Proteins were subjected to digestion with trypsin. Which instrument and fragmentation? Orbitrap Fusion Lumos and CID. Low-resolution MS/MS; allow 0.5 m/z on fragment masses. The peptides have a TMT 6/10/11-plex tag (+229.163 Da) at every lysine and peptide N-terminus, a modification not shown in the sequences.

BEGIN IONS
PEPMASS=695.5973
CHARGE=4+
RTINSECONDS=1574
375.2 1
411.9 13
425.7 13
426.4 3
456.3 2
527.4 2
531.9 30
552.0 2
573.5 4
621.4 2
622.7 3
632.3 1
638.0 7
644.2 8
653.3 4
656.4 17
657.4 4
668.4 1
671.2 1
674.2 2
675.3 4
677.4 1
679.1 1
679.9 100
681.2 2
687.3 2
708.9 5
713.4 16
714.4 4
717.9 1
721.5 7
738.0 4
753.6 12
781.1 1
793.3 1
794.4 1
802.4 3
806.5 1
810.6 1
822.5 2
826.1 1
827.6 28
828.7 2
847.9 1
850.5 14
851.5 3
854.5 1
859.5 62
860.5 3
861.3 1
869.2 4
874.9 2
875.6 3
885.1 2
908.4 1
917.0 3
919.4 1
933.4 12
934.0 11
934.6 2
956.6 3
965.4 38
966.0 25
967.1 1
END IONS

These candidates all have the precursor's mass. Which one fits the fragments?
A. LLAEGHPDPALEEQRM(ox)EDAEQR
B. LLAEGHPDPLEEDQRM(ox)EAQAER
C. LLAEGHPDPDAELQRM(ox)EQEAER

LLAEGHPDPDAELQRM(ox)EQEAER, listed as C. Ion matches (b and y): 17 for A, 18 for B and 27 for C.

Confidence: 0.99
Explained peaks: 425.7 (b6 2+) | 527.4 (b3) | 531.9 (b8 2+) | 653.3 (y10 2+) | 656.4 (b4) | 657.4 (b4 13C) | 713.4 (b5) | 714.4 (b5 13C) | 738.0 (b12 2+) | 753.6 (y12 2+) | 850.5 (b6) | 851.5 (b6 13C) | 859.5 (y14 2+) | 917.0 (y15 2+) | 965.4 (y16 2+)